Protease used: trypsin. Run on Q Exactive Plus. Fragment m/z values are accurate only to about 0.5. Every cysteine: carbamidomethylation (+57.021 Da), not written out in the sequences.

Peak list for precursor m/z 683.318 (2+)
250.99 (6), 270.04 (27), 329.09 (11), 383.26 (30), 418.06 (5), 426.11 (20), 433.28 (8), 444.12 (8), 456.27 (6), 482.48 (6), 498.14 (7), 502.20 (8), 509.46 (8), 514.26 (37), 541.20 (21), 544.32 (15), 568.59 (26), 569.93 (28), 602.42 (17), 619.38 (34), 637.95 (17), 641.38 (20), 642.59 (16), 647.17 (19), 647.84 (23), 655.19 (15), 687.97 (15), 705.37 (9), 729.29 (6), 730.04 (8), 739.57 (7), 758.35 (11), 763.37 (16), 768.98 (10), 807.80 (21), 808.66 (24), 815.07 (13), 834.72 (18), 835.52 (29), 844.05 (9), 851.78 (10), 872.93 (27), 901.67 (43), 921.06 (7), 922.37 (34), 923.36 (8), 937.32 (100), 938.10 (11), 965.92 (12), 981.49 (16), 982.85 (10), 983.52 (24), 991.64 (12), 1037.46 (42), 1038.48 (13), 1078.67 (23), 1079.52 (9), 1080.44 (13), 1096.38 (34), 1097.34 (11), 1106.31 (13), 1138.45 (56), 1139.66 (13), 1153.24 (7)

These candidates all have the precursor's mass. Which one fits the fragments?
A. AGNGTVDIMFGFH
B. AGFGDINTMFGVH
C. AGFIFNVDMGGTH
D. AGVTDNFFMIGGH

D, AGVTDNFFMIGGH. Matched b and y ion counts: 5 for A, 2 for B, 3 for C and 16 for D.

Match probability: 99%
Identified fragments:
- y3, 270.04
- b4, 329.09
- y4, 383.26
- b5-H2O, 426.11
- b5, 444.12
- y5, 514.26
- b6-NH3, 541.20
- y10++, 569.93
- y11++, 619.38
- y12++, 647.84
- b7, 705.37
- y8, 922.37
- y8 M+1, 923.36
- b9, 983.52
- y9, 1037.46
- y9 M+1, 1038.48
- b10, 1096.38
- b10 M+1, 1097.34
- y10, 1138.45